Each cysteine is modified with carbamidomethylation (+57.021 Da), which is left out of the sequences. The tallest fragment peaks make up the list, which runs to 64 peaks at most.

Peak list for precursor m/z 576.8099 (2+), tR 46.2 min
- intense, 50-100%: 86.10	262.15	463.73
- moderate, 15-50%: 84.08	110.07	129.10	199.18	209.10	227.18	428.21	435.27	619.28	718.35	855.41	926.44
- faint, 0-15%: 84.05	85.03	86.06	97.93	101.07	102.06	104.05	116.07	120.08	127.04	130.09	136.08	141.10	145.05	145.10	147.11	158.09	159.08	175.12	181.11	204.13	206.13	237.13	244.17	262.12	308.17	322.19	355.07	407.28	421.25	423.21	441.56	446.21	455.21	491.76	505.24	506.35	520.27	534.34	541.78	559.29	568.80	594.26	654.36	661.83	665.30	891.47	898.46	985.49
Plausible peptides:
  LIAHVNQDSR (0.99)
Mods: none; Elemental formula: C48H81N17O16; Calculated mass: 1151.6047 Da; Precursor error: +0.5 ppm; Share of listed intensity explained: 76%; Backbone bonds with an ion: 8 of 9; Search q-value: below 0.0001; Source protein: Alpha-mannosidase (NEMVEDRAFT_v1g244860, A7SFA1); Protein positions: 313-322; Order not shown by the fragments: Q7-D8
Fragment ions: Imm-Q-NH3 at 84.05, Imm-L/I at 86.10, Imm-Q at 101.07, Imm-H at 110.07, y1-NH3 at 158.09, y1 at 175.12, int. AH-CO at 181.11, a2 at 199.18, int. AH at 209.10, b2 at 227.18, int. HV at 237.13, y2 at 262.15, int. AHV at 308.17, int. IAH at 322.19, a4 at 407.28, int. IAHV at 421.25, y7^2+ at 428.21, b4 at 435.27, y8-NH3^2+ at 455.21, y8^2+ at 463.73, y4 at 505.24, a5 at 506.35, y9^2+ at 520.27, b5 at 534.34, y5 at 619.28, y6 at 718.35, y7 at 855.41, b8 at 891.47, y8 at 926.44

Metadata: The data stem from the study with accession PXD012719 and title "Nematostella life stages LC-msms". The biological source of the sample is Nematostella vectensis. The peptides come from proteins digested with trypsin. The spectra come from Q Exactive, and fragmentation was by HCD.